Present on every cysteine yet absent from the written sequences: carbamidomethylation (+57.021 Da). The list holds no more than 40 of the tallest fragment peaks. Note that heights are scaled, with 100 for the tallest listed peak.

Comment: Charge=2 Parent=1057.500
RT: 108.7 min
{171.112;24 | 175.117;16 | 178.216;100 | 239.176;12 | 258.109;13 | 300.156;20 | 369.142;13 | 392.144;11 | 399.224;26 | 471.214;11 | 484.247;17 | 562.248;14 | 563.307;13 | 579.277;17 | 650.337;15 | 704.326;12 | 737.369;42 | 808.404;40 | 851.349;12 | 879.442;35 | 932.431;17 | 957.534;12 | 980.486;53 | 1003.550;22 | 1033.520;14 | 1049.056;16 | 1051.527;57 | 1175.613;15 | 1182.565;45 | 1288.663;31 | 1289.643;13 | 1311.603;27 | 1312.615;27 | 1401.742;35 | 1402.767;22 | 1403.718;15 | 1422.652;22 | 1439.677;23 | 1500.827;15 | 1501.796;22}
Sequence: VALDFEQEMATAASSSSLEK
Conf.: 99%
Modifications: none
Matched intensity: 54%
Backbone bonds with an ion: 12 of 19
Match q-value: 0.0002
Cleavage: one end was not made by the enzyme
Fragment assignments: 171.112 is b2, 258.109 is int(EQ), 300.156 is int(ALD), 392.144 is int(DFE), 399.224 is b4, 563.307 is y5, 650.337 is y6, 737.369 is y7, 808.404 is y8, 879.442 is y9, 932.431 is b8, 980.486 is y10, 1033.520 is y11-18, 1051.527 is y11, 1182.565 is y12, 1311.603 is y13, 1312.615 is y13 M+1, 1422.652 is y14-17, 1439.677 is y14

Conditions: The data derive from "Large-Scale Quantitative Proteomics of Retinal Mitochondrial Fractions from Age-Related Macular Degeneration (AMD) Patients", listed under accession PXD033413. Sampled organism(s): Homo sapiens. Cleaved with trypsin. The experiment used Orbitrap Fusion Lumos as its mass spectrometer.